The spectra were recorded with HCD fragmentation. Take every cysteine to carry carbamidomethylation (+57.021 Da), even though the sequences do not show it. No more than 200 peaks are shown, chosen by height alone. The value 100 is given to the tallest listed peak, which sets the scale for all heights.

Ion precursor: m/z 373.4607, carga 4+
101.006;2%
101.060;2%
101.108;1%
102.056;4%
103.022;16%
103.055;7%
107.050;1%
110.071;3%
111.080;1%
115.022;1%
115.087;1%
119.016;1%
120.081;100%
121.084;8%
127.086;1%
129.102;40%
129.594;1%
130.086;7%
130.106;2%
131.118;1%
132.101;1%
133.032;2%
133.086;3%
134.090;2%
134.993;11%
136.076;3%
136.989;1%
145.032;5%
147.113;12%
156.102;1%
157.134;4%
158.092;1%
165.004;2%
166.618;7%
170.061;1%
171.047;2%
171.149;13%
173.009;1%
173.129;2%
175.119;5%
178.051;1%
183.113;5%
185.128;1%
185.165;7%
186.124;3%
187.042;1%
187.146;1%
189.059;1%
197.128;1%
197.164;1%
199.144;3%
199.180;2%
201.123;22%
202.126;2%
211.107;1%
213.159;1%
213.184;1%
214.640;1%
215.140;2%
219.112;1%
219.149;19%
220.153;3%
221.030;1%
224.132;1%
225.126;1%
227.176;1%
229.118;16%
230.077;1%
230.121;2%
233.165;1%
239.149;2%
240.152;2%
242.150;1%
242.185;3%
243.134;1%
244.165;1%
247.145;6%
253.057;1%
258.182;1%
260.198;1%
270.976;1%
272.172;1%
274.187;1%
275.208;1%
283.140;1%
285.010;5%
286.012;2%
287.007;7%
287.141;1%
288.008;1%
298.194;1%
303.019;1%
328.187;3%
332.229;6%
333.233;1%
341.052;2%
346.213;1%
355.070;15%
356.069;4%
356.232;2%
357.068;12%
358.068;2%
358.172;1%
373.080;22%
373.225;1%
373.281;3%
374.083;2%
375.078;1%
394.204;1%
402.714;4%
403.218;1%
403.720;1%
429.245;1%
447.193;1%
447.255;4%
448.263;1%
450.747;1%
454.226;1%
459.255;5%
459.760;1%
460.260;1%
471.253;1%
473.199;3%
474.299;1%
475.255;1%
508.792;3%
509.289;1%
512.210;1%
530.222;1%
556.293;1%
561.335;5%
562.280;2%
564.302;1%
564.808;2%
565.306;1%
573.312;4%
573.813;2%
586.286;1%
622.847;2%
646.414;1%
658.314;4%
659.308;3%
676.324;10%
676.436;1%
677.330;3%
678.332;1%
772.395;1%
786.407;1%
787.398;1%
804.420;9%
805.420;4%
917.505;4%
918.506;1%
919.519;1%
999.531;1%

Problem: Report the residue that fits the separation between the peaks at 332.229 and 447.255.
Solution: The gap comes to 115.026. The residue that fits is aspartate (D), residue mass 115.027.

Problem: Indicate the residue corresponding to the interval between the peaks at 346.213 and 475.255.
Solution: That is a gap of 129.042, so it matches glutamate (E) (residue mass 129.043).

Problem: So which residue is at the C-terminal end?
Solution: K, lysine.

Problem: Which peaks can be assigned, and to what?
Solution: 147.11 [y1]; 275.21 [y2]; 332.23 [y3]; 166.62 [y3++]; 447.26 [y4]; 224.13 [y4++]; 562.28 [y5]; 676.32 [y6]; 804.42 [y7]; 402.71 [y7++]; 917.51 [y8]; 459.26 [y8++]; 508.79 [y9++]; 573.31 [y10++]; 622.85 [y11++]; 247.15 [b2]; 346.21 [b3]; 475.26 [b4]; 129.10 [y1-H2O]; 130.09 [y1-NH3]; 258.18 [y2-NH3]; 129.59 [y2-NH3++]; 429.25 [y4-H2O]; 658.31 [y6-H2O]; 786.41 [y7-H2O]; 787.40 [y7-NH3]; 394.20 [y7-NH3++]; 450.75 [y8-NH3++]; 564.30 [y10-H2O++]; 219.15 [a2]; 171.15 [internal VV-CO]; 185.17 [internal VI-CO]; 186.12 [internal GK]; 199.14 [internal VV]; 201.12 [internal VE-CO]; 211.11 [internal VE-H2O]; 213.16 [internal VI]; 229.12 [internal VE]; 230.08 [internal ND]; 242.19 [internal IK]; 328.19 [internal VVE]; 356.23 [internal IKN]; 358.17 [internal KND]; 471.25 [internal IKND]; 473.20 [internal KNDD]; 101.11 [immonium K]; 102.06 [immonium E]; 120.08 [immonium F]; 121.08 [immonium F isotope]; 130.11 [y1-H2O isotope]; 202.13 [internal VE-CO isotope]; 220.15 [a2 isotope]; 230.12 [internal VE isotope]; 333.23 [y3 isotope]; 403.22 [y7++ isotope]; 403.72 [y7++ 2nd isotope]; 448.26 [y4 isotope]; 459.76 [y8++ isotope]; 460.26 [y8++ 2nd isotope]; 573.81 [y10++ isotope]; 677.33 [y6 isotope]; 678.33 [y6 2nd isotope]; 805.42 [y7 isotope]; 918.51 [y8 isotope]

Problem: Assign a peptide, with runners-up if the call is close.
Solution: FVVEVIKNDDGKK
Confidence: 0.99

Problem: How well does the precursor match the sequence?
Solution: m/z calculated: 373.4608. Resulting error: -0.2 ppm.